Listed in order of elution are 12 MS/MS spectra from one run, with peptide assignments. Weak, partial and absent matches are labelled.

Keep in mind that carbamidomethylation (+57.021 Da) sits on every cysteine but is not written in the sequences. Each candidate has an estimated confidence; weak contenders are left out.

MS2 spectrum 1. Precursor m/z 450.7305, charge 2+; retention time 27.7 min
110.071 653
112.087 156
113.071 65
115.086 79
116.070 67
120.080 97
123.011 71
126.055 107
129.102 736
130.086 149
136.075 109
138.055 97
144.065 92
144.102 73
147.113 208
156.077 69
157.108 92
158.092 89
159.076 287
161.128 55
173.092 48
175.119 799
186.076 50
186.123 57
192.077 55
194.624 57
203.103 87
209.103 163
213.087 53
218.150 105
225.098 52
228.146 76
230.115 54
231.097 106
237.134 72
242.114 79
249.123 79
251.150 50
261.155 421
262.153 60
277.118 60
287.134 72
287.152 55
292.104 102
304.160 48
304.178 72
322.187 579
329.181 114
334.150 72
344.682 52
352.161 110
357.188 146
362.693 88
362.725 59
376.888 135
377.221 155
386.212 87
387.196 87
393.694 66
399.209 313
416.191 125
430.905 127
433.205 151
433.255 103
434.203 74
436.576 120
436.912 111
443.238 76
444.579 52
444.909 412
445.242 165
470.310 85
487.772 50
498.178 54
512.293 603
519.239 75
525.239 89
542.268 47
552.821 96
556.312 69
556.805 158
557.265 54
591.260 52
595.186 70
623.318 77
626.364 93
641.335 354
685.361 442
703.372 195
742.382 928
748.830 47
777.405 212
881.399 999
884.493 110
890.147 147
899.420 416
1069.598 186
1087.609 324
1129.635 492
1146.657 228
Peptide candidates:
  SATELHSR (0.99)
Mods: none
Precursor neutral mass: 899.446 Da
Peak identities:
110.07 → immonium H
112.09 → immonium R-NH3
157.11 → y1-H2O
158.09 → y1-NH3
159.08 → b2
175.12 → y1
242.11 → b3-H2O
262.15 → y2
362.69 → y6-H2O^2
399.21 → y3
512.29 → y4
641.34 → y5
742.38 → y6

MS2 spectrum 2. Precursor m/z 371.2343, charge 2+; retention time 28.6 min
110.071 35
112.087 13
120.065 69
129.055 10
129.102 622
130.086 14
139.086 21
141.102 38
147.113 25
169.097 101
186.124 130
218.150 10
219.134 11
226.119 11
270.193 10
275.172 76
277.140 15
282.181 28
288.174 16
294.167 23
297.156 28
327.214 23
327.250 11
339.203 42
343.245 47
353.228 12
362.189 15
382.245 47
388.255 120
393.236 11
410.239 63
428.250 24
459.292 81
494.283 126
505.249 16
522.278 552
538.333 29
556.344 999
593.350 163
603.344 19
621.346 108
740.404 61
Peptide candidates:
  GKPALGAK (0.99)
Mods: none
Precursor neutral mass: 740.454 Da
Peak identities:
129.10 → y1-H2O
130.09 → y1-NH3
147.11 → y1
169.10 → b2-NH3
186.12 → b2
218.15 → y2
275.17 → y3
282.18 → internal PAL
339.20 → internal PALG
388.26 → y4
410.24 → internal PALGA
459.29 → y5
556.34 → y6

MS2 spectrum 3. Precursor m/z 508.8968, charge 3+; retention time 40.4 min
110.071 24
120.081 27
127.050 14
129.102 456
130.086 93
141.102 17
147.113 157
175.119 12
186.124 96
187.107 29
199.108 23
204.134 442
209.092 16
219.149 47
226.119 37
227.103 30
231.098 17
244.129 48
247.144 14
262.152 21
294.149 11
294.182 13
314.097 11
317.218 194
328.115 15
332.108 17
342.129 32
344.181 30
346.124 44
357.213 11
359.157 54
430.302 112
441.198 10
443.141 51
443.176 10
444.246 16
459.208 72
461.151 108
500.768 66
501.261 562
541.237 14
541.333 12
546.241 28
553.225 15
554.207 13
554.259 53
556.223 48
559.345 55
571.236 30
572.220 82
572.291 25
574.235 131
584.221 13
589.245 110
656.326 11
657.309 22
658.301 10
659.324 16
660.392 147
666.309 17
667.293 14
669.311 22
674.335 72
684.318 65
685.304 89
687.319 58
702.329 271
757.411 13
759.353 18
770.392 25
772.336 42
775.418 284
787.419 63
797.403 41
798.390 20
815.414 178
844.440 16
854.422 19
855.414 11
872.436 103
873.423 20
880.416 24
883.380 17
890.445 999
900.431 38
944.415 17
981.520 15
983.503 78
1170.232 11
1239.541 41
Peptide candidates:
  GDLSAHGM[Oxidation]SVYESR (0.40)
  something else (0.60)
Precursor neutral mass: 1523.669 Da
Peak identities:
110.07 → immonium H
175.12 → y1
262.15 → y2
541.24 → y9^2
554.26 → y4
880.42 → y8-CH4SO
944.42 → y8
1239.54 → y11

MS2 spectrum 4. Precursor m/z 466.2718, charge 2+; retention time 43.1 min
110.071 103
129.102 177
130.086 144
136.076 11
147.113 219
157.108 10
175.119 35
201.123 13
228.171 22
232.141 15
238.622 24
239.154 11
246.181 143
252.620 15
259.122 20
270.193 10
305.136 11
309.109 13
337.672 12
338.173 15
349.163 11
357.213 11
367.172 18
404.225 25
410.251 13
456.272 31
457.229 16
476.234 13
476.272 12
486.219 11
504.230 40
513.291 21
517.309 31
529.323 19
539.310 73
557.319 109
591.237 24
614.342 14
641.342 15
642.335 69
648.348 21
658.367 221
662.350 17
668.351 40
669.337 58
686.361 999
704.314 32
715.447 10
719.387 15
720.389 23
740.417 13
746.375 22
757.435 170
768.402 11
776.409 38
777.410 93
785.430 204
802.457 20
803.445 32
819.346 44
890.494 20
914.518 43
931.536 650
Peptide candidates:
  RIWTEVK (0.98)
Mods: none
Precursor neutral mass: 930.529 Da
Peak identities:
129.10 → y1-H2O
130.09 → y1-NH3
147.11 → y1
228.17 → y2-H2O
246.18 → y2
270.19 → b2
357.21 → y3-H2O
456.27 → b3
476.27 → y4
529.32 → a4
539.31 → b4-H2O
557.32 → b4
658.37 → a5
662.35 → y5
668.35 → b5-H2O
669.34 → b5-NH3
686.36 → b5
757.44 → a6
768.40 → b6-NH3
785.43 → b6
931.54 → prec

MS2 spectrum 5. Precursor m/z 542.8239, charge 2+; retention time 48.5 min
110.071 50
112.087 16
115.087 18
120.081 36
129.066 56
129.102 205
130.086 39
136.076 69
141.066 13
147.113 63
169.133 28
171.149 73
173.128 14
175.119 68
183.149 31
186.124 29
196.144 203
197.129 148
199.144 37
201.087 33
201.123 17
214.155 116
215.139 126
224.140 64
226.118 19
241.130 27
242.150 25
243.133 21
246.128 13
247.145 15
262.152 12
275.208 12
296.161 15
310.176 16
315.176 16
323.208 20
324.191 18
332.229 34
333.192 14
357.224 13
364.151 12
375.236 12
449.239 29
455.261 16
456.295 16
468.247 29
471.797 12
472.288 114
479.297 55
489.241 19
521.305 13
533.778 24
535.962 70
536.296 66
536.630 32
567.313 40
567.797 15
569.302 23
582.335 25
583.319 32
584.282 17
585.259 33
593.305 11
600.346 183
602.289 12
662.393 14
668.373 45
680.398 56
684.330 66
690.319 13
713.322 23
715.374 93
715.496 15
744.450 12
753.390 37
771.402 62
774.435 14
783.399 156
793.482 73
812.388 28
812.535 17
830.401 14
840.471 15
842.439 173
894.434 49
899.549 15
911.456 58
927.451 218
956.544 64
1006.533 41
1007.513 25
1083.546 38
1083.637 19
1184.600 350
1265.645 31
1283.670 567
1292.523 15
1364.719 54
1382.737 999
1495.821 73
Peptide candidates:
  KYIIVGTYK (0.90)
Mods: none
Precursor neutral mass: 1083.633 Da
Peak identities:
129.10 → y1-H2O
130.09 → y1-NH3
136.08 → immonium Y
147.11 → y1
310.18 → y2
468.25 → y4
567.31 → y5
662.39 → y6-H2O
680.40 → y6
793.48 → y7
956.54 → y8

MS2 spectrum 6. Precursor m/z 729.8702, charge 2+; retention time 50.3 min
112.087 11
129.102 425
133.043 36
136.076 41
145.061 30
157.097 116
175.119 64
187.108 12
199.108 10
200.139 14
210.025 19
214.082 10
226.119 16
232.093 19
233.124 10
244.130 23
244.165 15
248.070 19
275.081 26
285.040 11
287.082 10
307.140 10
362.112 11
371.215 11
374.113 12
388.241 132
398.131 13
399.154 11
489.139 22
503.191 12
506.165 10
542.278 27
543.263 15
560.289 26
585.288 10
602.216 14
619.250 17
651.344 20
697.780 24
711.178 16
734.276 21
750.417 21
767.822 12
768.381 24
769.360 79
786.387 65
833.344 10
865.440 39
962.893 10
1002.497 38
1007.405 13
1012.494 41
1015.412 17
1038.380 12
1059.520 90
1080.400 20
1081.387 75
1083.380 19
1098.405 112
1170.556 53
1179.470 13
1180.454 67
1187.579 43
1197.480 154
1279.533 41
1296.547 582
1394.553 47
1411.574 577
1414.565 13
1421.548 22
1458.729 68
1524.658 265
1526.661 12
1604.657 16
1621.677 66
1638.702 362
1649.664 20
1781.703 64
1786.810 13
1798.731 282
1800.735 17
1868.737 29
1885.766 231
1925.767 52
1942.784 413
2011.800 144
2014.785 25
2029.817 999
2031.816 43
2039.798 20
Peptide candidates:
  SAIQGHDVTVFER (0.75)
  something else (0.25)
Precursor neutral mass: 1457.726 Da
Peak identities:
112.09 → immonium R-NH3
175.12 → y1
244.17 → a3
585.29 → y10-H2O^2
651.34 → y5
750.42 → y6
865.44 → y7
1002.50 → y8
1059.52 → y9
1170.56 → y10-NH3
1187.58 → y10
1458.73 → prec

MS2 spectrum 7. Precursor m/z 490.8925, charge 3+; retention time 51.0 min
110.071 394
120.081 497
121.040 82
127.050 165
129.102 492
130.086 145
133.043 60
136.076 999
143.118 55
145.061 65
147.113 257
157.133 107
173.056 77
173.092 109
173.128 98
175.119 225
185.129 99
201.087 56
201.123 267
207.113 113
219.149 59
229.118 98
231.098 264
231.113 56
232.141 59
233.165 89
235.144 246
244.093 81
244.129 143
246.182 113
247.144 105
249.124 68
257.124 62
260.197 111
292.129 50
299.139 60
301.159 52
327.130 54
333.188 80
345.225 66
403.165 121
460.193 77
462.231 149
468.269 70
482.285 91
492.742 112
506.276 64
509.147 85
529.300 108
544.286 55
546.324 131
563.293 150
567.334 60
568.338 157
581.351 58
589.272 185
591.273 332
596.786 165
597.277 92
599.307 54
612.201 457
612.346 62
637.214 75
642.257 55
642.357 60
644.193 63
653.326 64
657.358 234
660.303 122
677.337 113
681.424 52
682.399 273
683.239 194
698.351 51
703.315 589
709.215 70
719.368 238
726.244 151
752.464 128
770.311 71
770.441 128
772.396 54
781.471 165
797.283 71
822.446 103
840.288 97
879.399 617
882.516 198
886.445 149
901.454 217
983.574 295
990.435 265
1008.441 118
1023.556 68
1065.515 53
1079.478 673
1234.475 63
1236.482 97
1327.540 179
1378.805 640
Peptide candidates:
  GDAYYGANFHDLK (0.50)
  something else (0.50)
Precursor neutral mass: 1469.656 Da
Peak identities:
110.07 → immonium H
120.08 → immonium F
129.10 → y1-H2O
130.09 → y1-NH3
136.08 → immonium Y
145.06 → a2
147.11 → y1
173.06 → b2
244.09 → b3
260.20 → y2
901.45 → y8

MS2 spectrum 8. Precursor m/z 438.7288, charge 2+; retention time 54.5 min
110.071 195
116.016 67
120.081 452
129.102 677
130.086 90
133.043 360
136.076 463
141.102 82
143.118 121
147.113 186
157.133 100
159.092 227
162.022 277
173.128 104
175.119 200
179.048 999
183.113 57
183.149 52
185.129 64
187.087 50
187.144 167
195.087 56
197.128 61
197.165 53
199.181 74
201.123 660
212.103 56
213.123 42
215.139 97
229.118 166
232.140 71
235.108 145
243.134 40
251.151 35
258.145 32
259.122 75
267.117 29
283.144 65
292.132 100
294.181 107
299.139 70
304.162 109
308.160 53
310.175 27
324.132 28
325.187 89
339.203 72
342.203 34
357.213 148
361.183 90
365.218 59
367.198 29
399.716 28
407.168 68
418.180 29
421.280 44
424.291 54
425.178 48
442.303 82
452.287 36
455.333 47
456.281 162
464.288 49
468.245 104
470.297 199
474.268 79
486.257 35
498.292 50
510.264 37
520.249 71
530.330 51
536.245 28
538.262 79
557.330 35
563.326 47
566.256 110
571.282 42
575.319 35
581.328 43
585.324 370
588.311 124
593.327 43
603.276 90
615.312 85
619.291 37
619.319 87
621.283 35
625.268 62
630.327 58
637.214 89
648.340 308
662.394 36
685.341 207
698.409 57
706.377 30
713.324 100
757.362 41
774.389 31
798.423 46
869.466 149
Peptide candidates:
  DIKVEIC (0.95)
Mods: only the fixed ones
Precursor neutral mass: 875.443 Da
Peak identities:
133.04 → immonium C(cam)
179.05 → y1
201.12 → a2
229.12 → b2
292.13 → y2
339.20 → b3-H2O
342.20 → internal VEI
357.21 → b3
456.28 → b4
470.30 → internal IKVE
557.33 → a5
585.32 → b5
630.33 → y5-H2O
648.34 → y5
698.41 → b6

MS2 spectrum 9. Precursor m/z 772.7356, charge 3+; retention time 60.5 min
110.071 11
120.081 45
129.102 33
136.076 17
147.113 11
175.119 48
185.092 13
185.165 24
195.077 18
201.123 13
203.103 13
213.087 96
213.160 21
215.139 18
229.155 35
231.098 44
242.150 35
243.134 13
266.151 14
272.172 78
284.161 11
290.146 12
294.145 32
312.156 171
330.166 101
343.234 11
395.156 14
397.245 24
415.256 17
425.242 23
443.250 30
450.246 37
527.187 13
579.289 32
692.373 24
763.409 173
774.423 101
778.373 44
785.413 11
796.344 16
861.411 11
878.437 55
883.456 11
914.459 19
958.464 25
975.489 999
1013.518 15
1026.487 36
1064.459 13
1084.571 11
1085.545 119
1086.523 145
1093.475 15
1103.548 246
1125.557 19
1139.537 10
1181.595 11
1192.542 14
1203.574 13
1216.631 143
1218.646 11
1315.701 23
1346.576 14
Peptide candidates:
  KVGVQQ[Deamidated]GTTGQFAVEDLGIDPR (0.20)
  KVGVQ[Deamidated]QGTTGQFAVEDLGIDPR (0.20)
  KVGVQQGTTGQ[Deamidated]FAVEDLGIDPR (0.20)
  KVGVQQGTTGQFAVEDLGIDPR at M+1 (0.10)
  something else (0.30)
Precursor neutral mass: 2315.185 Da
Peak identities (top candidate):
120.08 → immonium F
175.12 → y1
272.17 → y2
785.41 → y7
883.46 → b9-NH3
914.46 → y8
958.46 → y18-NH3^2
1013.52 → y9
1084.57 → y10
1085.55 → b11

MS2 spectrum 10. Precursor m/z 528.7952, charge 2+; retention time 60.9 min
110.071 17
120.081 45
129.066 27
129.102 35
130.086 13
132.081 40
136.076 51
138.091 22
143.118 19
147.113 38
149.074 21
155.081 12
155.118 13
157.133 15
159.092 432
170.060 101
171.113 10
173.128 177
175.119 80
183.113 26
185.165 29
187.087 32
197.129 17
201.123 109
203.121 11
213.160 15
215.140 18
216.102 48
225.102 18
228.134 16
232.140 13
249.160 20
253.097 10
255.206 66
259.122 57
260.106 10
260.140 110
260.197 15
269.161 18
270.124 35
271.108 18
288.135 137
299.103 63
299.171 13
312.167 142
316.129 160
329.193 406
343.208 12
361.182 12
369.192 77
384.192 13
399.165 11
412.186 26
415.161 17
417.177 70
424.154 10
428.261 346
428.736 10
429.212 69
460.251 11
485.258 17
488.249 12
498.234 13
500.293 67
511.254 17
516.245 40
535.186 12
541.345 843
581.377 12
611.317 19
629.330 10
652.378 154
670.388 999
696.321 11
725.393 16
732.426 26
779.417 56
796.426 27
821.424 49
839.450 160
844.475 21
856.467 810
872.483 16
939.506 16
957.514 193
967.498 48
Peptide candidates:
  VTWELVPGR (0.99)
Mods: none
Precursor neutral mass: 1055.576 Da
Peak identities:
155.08 → internal PG
159.09 → immonium W
173.13 → a2
175.12 → y1
183.11 → b2-H2O
185.17 → internal LV-CO
197.13 → internal VP
201.12 → b2
213.16 → internal LV
232.14 → y2
260.14 → internal TW-CO
270.12 → internal TW-H2O
288.14 → internal TW
312.17 → y3-NH3
316.13 → internal WE
329.19 → y3
369.19 → b3-H2O
399.17 → internal TWE-H2O
417.18 → internal TWE
428.26 → y4
428.74 → y7^2
429.21 → internal WEL
488.25 → a4
498.23 → b4-H2O
516.25 → b4
541.35 → y5
611.32 → b5-H2O
629.33 → b5
652.38 → y6-H2O
670.39 → y6
856.47 → y7
939.51 → y8-H2O
957.51 → y8

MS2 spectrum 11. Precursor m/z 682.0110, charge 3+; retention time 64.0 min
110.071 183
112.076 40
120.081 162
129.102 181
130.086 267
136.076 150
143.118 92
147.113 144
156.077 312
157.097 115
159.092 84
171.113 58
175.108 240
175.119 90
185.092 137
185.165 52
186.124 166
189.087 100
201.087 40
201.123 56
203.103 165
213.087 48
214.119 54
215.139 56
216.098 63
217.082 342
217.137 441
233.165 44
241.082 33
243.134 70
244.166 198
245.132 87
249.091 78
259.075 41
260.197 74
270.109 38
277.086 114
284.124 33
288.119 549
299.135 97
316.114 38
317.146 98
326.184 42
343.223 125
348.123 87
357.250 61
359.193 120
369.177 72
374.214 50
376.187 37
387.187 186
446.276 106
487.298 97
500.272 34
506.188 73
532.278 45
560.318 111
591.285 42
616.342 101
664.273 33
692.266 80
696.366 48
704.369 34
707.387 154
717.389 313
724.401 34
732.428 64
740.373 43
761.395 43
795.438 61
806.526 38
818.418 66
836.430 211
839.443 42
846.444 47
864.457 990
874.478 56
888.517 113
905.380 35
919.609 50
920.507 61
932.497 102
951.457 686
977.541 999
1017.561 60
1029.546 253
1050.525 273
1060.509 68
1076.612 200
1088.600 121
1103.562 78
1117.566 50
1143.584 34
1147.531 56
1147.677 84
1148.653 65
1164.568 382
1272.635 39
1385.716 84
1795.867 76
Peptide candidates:
  MIEEGVLENPHVDAALGLH (0.90)
Mods: none
Precursor neutral mass: 2043.011 Da
Peak identities:
110.07 → immonium H
156.08 → y1
217.14 → a2
245.13 → b2
326.18 → y3
696.37 → y7
795.44 → y8
932.50 → y9
1029.55 → y10
1143.58 → y11
1272.64 → y12
1385.72 → y13

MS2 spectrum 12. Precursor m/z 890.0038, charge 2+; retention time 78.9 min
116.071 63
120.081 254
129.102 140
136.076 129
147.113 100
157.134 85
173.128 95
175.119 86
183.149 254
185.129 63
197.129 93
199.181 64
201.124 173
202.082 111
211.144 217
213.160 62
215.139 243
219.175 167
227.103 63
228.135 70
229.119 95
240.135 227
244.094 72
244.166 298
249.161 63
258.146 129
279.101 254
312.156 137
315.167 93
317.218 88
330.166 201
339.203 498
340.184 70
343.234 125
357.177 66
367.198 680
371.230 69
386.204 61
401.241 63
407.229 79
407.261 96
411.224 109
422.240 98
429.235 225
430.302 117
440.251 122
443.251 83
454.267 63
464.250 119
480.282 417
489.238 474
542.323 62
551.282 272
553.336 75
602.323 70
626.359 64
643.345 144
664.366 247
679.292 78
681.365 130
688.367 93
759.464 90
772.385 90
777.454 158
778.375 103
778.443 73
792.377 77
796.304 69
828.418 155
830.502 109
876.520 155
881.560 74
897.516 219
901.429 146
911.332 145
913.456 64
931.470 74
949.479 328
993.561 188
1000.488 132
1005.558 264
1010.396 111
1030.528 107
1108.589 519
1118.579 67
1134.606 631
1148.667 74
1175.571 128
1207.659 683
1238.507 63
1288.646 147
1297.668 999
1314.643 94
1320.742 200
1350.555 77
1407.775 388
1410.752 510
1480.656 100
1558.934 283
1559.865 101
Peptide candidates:
  VTGLSIVDYATEVILGK at M+1 (0.99)
Mods: none
Precursor neutral mass: 1777.993 Da (M+1 peak)
Peak identities:
129.10 → y1-H2O
136.08 → immonium Y
147.11 → y1
173.13 → a2
201.12 → b2
240.14 → b3-H2O
258.15 → b3
312.16 → internal TEV-H2O
317.22 → y3
330.17 → internal TEV
343.23 → a4
371.23 → b4
430.30 → y4
440.25 → b5-H2O
443.25 → internal TEVI
553.34 → b6-H2O
759.46 → y7
830.50 → y8
993.56 → y9
1108.59 → y10
1207.66 → y11
1320.74 → y12
1407.78 → y13
1559.87 → y15-H2O

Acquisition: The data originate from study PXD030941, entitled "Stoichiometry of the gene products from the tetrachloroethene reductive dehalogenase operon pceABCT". Digestion of the proteins employed trypsin. Instrument used: Orbitrap Exploris 480.